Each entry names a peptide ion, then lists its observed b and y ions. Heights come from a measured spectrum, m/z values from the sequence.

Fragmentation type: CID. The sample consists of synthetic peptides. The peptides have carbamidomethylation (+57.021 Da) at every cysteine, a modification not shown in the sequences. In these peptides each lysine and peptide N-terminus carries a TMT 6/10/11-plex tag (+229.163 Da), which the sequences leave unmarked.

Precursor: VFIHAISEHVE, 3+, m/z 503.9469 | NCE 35
148.060=10 = y1
247.129=80 = y2
329.239=10 = b1
357.177=30 = y6^2+
363.729=609 = b4^2+
384.188=40 = y3
399.247=400 = b5^2+
455.789=100 = b6^2+
461.225=240 = y8^2+
476.307=80 = b2
563.827=250 = b8^2+
589.391=370 = b3
591.301=30 = y10^2+
600.262=130 = y5
632.356=999 = b9^2+
681.890=70 = b10^2+
713.346=230 = y6
726.450=20 = b4
784.384=210 = y7
797.487=10 = b5
910.571=20 = b6
1126.646=20 = b8

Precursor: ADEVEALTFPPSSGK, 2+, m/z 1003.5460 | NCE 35
376.276=10 = y1
416.234=80 = b2
433.297=20 = y2
520.329=20 = y3
545.277=60 = b3
607.361=40 = y4
644.345=70 = b4
704.414=80 = y5
773.388=140 = b5
801.467=999 = y6
844.425=170 = b6
948.535=200 = y7
957.509=260 = b7
1049.583=170 = y8
1058.557=150 = b8
1162.667=80 = y9
1205.625=130 = b9
1233.704=70 = y10
1302.678=10 = b10
1362.747=40 = y11
1461.815=20 = y12
1590.858=30 = y13

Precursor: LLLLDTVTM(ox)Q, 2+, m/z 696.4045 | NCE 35
294.112=170 = y2
343.254=30 = b1
395.159=609 = y3
456.338=80 = b2
494.228=100 = y4
569.422=120 = b3
595.276=130 = y5
710.303=110 = y6
797.533=110 = b5
823.387=90 = y7
898.581=130 = b6
936.471=70 = y8
997.649=999 = b7
1049.555=30 = y9
1098.697=390 = b8
1245.733=260 = b9

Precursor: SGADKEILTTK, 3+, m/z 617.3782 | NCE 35
289.689=10 = y3^2+
317.202=20 = b1
374.224=20 = b2
376.276=100 = y1
402.773=40 = y5^2+
445.261=30 = b3
459.276=60 = b5^2+
477.323=90 = y2
523.798=270 = b6^2+
560.288=500 = b4
578.371=210 = y3
580.340=380 = b7^2+
636.882=270 = b8^2+
645.924=999 = y7^2+
687.406=60 = b9^2+
691.455=190 = y4
703.437=40 = y8^2+
737.930=40 = b10^2+
738.956=50 = y9^2+
767.466=60 = y10^2+
804.539=120 = y5
933.582=20 = y6

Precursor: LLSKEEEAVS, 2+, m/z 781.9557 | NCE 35
343.254=40 = b1
456.338=30 = b2
515.339=80 = b5^2+
543.370=10 = b3
579.860=170 = b6^2+
644.382=539 = b7^2+
679.900=999 = b8^2+
729.434=539 = b9^2+
1020.541=20 = y7
1107.573=50 = y8
1220.657=50 = y9